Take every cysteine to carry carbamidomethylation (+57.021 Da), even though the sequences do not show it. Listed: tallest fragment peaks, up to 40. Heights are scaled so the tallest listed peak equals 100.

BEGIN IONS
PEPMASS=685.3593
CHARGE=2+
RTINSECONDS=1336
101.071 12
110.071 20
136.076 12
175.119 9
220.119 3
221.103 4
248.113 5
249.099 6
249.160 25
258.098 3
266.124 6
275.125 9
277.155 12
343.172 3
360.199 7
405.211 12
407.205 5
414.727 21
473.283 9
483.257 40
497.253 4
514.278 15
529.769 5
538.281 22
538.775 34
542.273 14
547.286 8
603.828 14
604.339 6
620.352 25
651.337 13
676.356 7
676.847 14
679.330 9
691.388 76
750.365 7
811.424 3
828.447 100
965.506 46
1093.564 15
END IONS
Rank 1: YLQHHAFLNAR - almost certain
Mods: none
Formula: C63H92N20O15
Precursor error: -0.8 ppm
Precursor neutral mass: 1368.704 Da
Fragment matches:
y_7 828.45
y_6 691.39
y_8 965.51
y_8^2 483.26
y_9-17^2 538.78
a_2 249.16
y_5 620.35
y_7^2 414.73
imm(H) 110.07
a_4 514.28
y_9 1093.56
y_10^2 603.83
b_4 542.27
precursor-17^2 676.85
a_5 651.34
b_3 405.21
imm(Y) 136.08
b_2 277.16
imm(Q) 101.07
y_1 175.12
b_5 679.33
y_4 473.28
int(HH) 275.13
y_9^2 547.29
precursor-18^2 676.36
y_3 360.20
b_6 750.37
int(QH) 266.12
b_8-17^2 497.25
y_7-17 811.42
y_3-17 343.17

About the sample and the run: Dissociation method: HCD. The peptides are synthetic standards.